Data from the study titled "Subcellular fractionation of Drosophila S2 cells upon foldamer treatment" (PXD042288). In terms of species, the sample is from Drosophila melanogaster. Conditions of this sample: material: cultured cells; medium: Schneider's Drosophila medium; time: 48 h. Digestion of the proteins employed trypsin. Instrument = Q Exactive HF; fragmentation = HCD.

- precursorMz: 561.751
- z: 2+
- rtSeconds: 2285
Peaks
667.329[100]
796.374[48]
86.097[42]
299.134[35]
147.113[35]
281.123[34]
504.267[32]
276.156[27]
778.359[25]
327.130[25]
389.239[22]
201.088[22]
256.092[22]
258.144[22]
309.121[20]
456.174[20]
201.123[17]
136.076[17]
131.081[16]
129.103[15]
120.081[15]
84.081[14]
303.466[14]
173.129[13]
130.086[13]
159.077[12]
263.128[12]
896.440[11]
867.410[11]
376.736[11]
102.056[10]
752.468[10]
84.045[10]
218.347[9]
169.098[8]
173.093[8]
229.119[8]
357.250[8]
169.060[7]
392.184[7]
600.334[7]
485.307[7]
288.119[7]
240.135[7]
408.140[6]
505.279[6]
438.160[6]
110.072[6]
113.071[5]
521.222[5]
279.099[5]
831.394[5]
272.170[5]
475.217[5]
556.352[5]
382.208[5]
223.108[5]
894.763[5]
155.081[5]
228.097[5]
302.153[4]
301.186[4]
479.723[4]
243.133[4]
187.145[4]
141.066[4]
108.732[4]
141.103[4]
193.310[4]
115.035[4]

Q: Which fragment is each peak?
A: 84.05 is a1, 84.08 is immonium K-NH3, 86.10 is immonium L/I, 102.06 is immonium E, 129.10 is y1-H2O, 130.09 is y1-NH3, 131.08 is int. SA-CO, 136.08 is immonium Y, 141.07 is a2, 147.11 is y1, 159.08 is int. SA, 169.06 is b2, 173.09 is int. AE-CO, 201.09 is int. AE, 201.12 is int. DI-CO, 228.10 is a3, 229.12 is int. DI, 243.13 is int. IE, 256.09 is b3, 258.14 is y2-H2O, 276.16 is y2, 279.10 is int. YD, 288.12 is int. SAE, 299.13 is a4, 309.12 is b4-H2O, 327.13 is b4, 389.24 is y3, 392.18 is int. YDI, 408.14 is int. EYD, 438.16 is b5-H2O, 456.17 is b5, 504.27 is y4, 521.22 is int. EYDI, 667.33 is y5, 778.36 is y6-H2O, 796.37 is y6, 867.41 is y7

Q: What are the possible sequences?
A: (-17.03)-QGSAEYDIEK [99%]

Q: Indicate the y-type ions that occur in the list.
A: y1, y2, y3, y4, y5, y6 and y7.

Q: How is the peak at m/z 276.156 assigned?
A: The ion observed at m/z 276.156 is y2. It represents the last 2 residues (EK), charge 1+.